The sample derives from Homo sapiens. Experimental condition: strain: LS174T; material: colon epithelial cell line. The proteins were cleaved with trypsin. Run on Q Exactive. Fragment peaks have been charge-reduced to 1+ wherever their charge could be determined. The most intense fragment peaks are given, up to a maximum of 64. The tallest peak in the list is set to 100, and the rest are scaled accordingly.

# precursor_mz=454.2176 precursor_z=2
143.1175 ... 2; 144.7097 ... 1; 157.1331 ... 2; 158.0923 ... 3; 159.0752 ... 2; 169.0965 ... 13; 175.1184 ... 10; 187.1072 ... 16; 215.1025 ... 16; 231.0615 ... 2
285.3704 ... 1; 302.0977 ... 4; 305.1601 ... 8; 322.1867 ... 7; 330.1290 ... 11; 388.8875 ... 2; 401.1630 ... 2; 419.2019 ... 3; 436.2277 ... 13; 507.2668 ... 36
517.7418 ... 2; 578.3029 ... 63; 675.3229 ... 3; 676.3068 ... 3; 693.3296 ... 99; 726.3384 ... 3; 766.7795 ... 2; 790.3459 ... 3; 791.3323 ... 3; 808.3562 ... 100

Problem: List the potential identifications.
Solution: VDDAANFR (0.99)

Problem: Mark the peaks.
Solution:
y7+ 808.36
y6+ 693.33
y5+ 578.30
y4+ 507.27
a2+ 187.11
b2+ 215.10
y3+ 436.23
b3+ 330.13
y1+ 175.12
y2-NH3+ 305.16
y2+ 322.19
int. DDA 302.10
y6-NH3+ 676.31
y7-NH3+ 791.33
y1-NH3+ 158.09
y7-H2O+ 790.35
y6-H2O+ 675.32
y3-NH3+ 419.20
int. DD 231.06
b4+ 401.16

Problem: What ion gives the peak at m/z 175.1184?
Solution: Identity of m/z 175.1184: y1+ - the last residue (R), charge 1+.

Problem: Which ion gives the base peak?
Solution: Ion y7+ is the peak at m/z 808.3562: the last 7 residues (DDAANFR), charge 1+.

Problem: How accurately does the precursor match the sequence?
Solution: Computed m/z 454.2170, giving +1.2 ppm error.